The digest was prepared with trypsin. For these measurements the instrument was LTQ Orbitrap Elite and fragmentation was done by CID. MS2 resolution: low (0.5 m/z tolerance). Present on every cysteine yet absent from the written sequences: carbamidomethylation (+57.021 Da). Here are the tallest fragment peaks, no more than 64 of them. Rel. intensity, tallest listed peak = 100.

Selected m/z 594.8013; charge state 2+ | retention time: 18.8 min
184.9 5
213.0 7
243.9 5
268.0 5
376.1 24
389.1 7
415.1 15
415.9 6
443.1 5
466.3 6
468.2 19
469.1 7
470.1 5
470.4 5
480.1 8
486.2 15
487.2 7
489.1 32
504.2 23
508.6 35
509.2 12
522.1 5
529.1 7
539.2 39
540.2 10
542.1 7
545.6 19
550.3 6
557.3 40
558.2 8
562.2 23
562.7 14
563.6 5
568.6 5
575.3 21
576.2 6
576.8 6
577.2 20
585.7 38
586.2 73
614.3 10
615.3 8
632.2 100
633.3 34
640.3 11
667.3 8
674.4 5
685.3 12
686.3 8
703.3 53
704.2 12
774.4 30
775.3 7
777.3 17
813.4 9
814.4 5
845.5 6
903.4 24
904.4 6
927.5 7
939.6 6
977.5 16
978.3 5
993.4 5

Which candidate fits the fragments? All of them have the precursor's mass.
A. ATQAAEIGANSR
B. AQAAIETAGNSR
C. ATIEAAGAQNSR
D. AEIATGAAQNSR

C, that is, ATIEAAGAQNSR. Matched b and y ion counts: 7 for A, 5 for B, 15 for C and 9 for D.

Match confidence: very high
Assigned peaks: [(376.1, "y3"), (415.1, "b4"), (415.9, "b4 isotope"), (468.2, "b5-H2O"), (469.1, "b5-H2O isotope"), (486.2, "b5"), (504.2, "y4"), (508.6, "y10 2+"), (539.2, "b6-H2O"), (540.2, "b6-H2O isotope"), (557.3, "b6"), (575.3, "y5"), (576.2, "y5 isotope"), (585.7, "prec-H2O 2+"), (614.3, "b7"), (632.2, "y6"), (633.3, "y6 isotope"), (667.3, "b8-H2O"), (685.3, "b8"), (703.3, "y7"), (704.2, "y7 isotope"), (774.4, "y8"), (775.3, "y8 isotope"), (813.4, "b9"), (814.4, "b9 isotope"), (903.4, "y9"), (904.4, "y9 isotope"), (927.5, "b10")]